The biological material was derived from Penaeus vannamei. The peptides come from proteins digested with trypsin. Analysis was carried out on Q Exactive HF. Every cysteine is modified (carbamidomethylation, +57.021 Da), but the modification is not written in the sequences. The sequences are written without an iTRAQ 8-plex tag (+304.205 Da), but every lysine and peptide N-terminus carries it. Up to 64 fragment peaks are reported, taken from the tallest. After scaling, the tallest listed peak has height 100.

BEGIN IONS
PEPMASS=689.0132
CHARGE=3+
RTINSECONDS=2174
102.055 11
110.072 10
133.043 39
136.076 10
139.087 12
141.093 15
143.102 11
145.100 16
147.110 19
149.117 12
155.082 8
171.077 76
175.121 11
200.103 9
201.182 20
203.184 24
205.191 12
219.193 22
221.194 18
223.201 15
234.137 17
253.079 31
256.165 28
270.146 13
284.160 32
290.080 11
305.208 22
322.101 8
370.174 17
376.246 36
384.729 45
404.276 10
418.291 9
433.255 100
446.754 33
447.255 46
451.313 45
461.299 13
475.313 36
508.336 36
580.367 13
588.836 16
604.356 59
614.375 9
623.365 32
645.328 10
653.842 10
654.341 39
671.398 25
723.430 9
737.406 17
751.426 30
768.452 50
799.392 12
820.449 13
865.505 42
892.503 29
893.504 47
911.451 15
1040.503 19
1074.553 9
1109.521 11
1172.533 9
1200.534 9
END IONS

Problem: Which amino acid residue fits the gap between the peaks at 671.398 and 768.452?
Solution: The gap amounts to 97.054; the matching residue is proline (P) at residue mass 97.053.

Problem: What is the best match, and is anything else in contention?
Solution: AVEFCECPPGYK 99%

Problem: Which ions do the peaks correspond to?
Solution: 451.313: y1, 614.375: y2, 671.398: y3, 768.452: y4, 384.729: y4(2+), 865.505: y5, 433.255: y5(2+), 376.246: b1, 475.313: b2, 604.356: b3, 751.426: b4, 911.451: b5, 1040.503: b6, 1200.534: b7, 723.430: a4, 1172.533: a7, 102.055: E immonium, 133.043: C(cam) immonium, 136.076: Y immonium, 305.208: whole tag

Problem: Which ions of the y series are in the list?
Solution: y1, y2, y3, y4 and y5.

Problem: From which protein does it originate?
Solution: Putative basement membrane-specific heparan sulfate proteoglycan core protein isoform X11 (C7M84_005268, A0A3R7SUV3), residues 199 to 210.

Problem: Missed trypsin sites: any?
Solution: The peptide contains none.

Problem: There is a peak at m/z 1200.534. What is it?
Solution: m/z 1200.534, ion b7, the first 7 residues (AVEFCEC), charge 1+.